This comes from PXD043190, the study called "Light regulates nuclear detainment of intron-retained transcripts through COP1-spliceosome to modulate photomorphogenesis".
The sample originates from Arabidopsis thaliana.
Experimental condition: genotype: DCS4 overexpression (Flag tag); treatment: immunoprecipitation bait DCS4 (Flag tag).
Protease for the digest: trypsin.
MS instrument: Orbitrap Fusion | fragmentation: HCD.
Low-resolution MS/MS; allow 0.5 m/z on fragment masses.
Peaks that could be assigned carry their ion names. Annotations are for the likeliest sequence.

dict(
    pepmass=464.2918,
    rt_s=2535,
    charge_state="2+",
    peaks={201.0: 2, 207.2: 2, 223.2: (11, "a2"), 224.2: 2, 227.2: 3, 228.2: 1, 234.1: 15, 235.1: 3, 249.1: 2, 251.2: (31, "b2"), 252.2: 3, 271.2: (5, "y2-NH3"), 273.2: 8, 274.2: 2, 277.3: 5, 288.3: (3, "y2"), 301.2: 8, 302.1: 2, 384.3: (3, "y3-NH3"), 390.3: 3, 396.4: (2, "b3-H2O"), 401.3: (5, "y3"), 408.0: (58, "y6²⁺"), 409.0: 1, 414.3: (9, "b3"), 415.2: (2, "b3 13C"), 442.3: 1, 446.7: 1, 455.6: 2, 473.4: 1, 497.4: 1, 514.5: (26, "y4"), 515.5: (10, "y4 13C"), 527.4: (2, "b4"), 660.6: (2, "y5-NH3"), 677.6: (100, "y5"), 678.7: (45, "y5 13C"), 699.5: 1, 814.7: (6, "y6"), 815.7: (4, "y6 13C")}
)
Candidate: IHYLILR 99%
Modifications: none
Molecular formula: C45H74N12O9
Calculated mass: 926.5702 Da
Mass error: -1.2 ppm
Intensity explained: 82%
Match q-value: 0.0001
Observed mass: 926.569 Da